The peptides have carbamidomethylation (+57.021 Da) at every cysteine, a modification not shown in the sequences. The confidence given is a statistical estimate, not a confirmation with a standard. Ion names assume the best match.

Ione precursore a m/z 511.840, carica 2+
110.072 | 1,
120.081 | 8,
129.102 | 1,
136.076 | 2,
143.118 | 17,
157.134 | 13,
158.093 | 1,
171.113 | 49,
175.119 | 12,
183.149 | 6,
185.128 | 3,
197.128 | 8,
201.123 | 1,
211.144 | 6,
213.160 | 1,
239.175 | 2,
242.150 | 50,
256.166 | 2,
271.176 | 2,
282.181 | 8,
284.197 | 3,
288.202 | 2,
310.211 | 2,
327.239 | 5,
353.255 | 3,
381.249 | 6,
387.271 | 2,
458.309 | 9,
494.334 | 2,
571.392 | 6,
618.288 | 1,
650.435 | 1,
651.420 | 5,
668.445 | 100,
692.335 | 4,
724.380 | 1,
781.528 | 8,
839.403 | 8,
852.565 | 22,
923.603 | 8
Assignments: a2 at 143.12 | internal-AL-CO at 157.13 | y1-NH3 at 158.09 | b2 at 171.11 | y1 at 175.12 | internal-LP-CO at 183.15 | internal-AL at 185.13 | internal-LP at 211.14 | internal-VL at 213.16 | b3 at 242.15 | internal-AAL at 256.17 | y2-NH3 at 271.18 | internal-ALP at 282.18 | internal-LAV at 284.20 | y2 at 288.20 | internal-PLAV at 381.25 | y3 at 387.27 | y4 at 458.31 | internal-PLAVL at 494.33 | y5 at 571.39 | y6-NH3 at 651.42 | y6 at 668.45 | y7 at 781.53 | y8 at 852.57 | y9 at 923.60
Candidates, best first:
  VAALPLAVLR (confidence 99%)
Mods: none; Theoretical neutral mass: 1021.6648 Da; Matched intensity: 88%; Stretches of unproven order: none

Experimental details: Organisms in this study: Spodoptera frugiperda and Trichoplusia ni. Conditions of this sample: strain: Sf21; material: cells; extract: tryptic peptides, high pH reversed-phase prefractionated; method: MaxQuant Andromeda peak list, HCD FTMS. Protein cleavage by trypsin. Charge deconvolution was applied to those fragments whose charge was readable.